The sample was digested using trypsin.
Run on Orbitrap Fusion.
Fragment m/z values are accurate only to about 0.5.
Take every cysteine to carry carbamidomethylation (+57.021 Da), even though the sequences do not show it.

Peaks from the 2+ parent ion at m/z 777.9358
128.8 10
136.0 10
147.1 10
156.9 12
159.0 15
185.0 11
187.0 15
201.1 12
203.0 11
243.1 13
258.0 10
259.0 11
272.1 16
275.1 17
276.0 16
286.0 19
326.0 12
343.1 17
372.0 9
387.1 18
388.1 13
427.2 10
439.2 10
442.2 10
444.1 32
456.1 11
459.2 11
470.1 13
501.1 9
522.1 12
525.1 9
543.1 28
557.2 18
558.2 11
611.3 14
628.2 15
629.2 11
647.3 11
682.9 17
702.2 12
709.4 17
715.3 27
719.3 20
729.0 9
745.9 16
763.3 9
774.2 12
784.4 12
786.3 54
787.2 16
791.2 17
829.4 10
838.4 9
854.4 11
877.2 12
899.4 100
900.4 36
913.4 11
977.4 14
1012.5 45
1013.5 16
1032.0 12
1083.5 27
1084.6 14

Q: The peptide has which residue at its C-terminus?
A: R = arginine.

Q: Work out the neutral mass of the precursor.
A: Applying (m/z − 1.00728) × 2 yields 1553.857 Da.

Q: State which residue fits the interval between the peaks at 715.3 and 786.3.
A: Difference 71.0, in line with alanine (A) (residue mass 71.0).

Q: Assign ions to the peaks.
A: 272.1 -> y2 +PR, 343.1 -> y3 +A, 456.1 -> y4 +I, 557.2 -> y5 +T, 715.3 -> y7 +SA, 786.3 -> y8 +A, 899.4 -> y9 +L, 1012.5 -> y10 +I, 1083.5 -> y11 +A, 156.9 -> b2 +VG, 286.0 -> b3 +E, 543.1 -> b5 +WA, 439.2 -> y4-NH3, 611.3 -> y6-NH3, 525.1 -> b5-H2O, 258.0 -> a3, 444.1 -> a4, 628.2 -> y6 or a6, 159.0 -> Imm-W, 787.2 -> y8 isotope, 900.4 -> y9 isotope, 1013.5 -> y10 isotope, 1084.6 -> y11 isotope

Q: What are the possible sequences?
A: VGEWAILASATIAPR, confident

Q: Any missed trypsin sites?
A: The peptide contains none.

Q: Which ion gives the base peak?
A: The ion y9 accounts for m/z 899.4: the last 9 residues (LASATIAPR), charge 1+.